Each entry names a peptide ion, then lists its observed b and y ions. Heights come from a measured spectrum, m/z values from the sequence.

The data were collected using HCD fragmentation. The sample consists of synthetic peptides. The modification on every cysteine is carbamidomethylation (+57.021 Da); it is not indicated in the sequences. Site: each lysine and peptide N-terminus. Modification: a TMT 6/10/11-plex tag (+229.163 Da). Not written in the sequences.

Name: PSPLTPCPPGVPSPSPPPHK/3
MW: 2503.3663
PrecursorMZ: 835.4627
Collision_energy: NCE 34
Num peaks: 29
257.171 50 y2^2+
305.697 150 y3^2+
354.224 350 y4^2+
376.276 180 y1
402.750 999 y5^2+
414.255 110 b2
446.266 80 y6^2+
494.793 200 y7^2+
513.335 80 y2
538.309 50 y8^2+
586.835 300 y9^2+
610.387 250 y3
624.392 140 b4
636.369 20 y10^2+
707.440 330 y4
713.406 20 y12^2+
725.440 579 b5
761.933 170 y13^2+
804.493 490 y5
891.525 130 y6
982.523 470 b7
988.578 110 y7
1075.610 30 y8
1172.662 260 y9
1233.650 50 b10
1328.752 10 y11
1332.718 120 b11
1425.805 10 y12
1516.803 20 b13

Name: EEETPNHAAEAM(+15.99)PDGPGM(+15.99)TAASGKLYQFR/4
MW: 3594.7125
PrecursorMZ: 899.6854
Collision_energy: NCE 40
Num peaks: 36
175.119 110 y1
322.187 40 y2
359.213 70 b1
450.246 40 y3
488.255 100 b2
533.754 629 b7^2+
569.272 470 b8^2+
570.840 40 y7^2+
604.791 310 b9^2+
613.309 60 y4
614.356 30 y8^2+
617.298 250 b3
649.875 50 y9^2+
669.312 310 b10^2+
685.393 210 y10^2+
704.831 170 b11^2+
718.346 549 b4
726.393 50 y5
735.917 80 y11^2+
815.398 20 b5
837.945 10 y13^2+
886.472 30 y14^2+
914.982 110 y15^2+
929.441 999 b6
972.496 20 y16^2+
1021.022 70 y17^2+
1049.499 20 b26^3+
1137.537 30 b8
1140.673 60 y7
1208.574 20 b9
1227.705 110 y8
1298.742 100 y9
1337.617 20 b10
1369.779 90 y10
1408.654 20 b11
1470.827 60 y11

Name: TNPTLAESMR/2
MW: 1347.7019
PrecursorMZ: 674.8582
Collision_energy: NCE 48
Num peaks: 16
175.119 999 y1
306.159 140 y2
331.218 480 b1
393.191 460 y3
445.261 719 b2
522.234 60 y4
542.314 50 b3
593.271 110 y5
643.361 260 b4
706.355 70 y6
756.445 130 b5
807.403 30 y7
827.482 70 b6
904.456 110 y8
956.525 30 b7
1018.499 30 y9

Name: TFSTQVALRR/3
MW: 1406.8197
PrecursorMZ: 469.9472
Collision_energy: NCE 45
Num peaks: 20
175.119 999 y1
222.656 10 y3^2+
258.174 30 y4^2+
307.708 30 y5^2+
331.220 689 y2
371.738 20 y6^2+
422.262 20 y7^2+
444.304 30 y3
465.778 20 y8^2+
478.286 480 b2
515.341 80 y4
539.312 30 y9^2+
565.318 410 b3
614.410 40 y5
666.366 140 b4
742.468 20 y6
794.425 90 b5
843.516 10 y7
893.493 20 b6
930.548 20 y8

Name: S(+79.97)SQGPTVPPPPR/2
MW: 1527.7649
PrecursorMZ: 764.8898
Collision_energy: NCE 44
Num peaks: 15
175.119 370 y1
272.172 190 y2
369.224 400 y3
397.169 140 b1
466.277 480 y4
484.201 10 b2
563.330 999 y5
612.259 70 b3
662.398 70 y6
669.281 90 b4
763.446 20 y7
860.499 80 y8
917.520 90 y9
1045.579 10 y10
1132.611 30 y11

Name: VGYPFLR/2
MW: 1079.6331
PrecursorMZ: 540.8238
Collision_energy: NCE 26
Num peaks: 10
175.119 999 y1
288.203 30 y2
329.239 649 b1
386.260 100 b2
532.324 280 y4
549.323 639 b3
695.388 40 y5
752.409 559 y6
793.445 859 b5
906.529 619 b6

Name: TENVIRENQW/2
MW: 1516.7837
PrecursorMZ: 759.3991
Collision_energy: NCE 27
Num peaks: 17
205.097 120 y1
331.218 360 b1
333.156 100 y2
460.260 539 b2
471.782 300 b6^2+
536.303 260 b7^2+
574.303 400 b3
593.325 360 b8^2+
657.354 999 b9^2+
673.372 759 b4
732.342 190 y5
786.456 919 b5
845.426 250 y6
944.495 160 y7
1058.538 629 y8
1185.642 100 b8
1187.580 460 y9

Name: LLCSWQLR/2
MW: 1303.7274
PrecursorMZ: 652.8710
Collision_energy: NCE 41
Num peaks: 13
175.119 999 y1
288.203 140 y2
343.254 649 b1
416.262 60 y3
456.338 390 b2
602.341 100 y4
616.369 480 b3
689.373 160 y5
703.401 689 b4
849.404 230 y6
889.480 180 b5
962.488 360 y7
1017.539 150 b6

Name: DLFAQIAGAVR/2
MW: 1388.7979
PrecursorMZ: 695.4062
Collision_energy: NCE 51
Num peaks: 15
175.119 659 y1
274.187 40 y2
345.197 999 b1
402.246 50 y4
458.281 539 b2
473.283 60 y5
586.367 30 y6
605.350 669 b3
676.387 360 b4
714.426 20 y7
785.463 30 y8
804.445 330 b5
917.529 20 b6
988.567 10 b7
1045.615 50 y10

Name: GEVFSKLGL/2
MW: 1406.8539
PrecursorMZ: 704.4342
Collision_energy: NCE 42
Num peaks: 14
189.123 10 y2
287.192 210 b1
416.234 999 b2
515.303 639 b3
553.834 440 b6^2+
610.376 180 b7^2+
638.887 120 b8^2+
659.465 170 y4
662.371 460 b4
746.497 260 y5
749.403 270 b5
893.566 200 y6
992.634 90 y7
1121.677 60 y8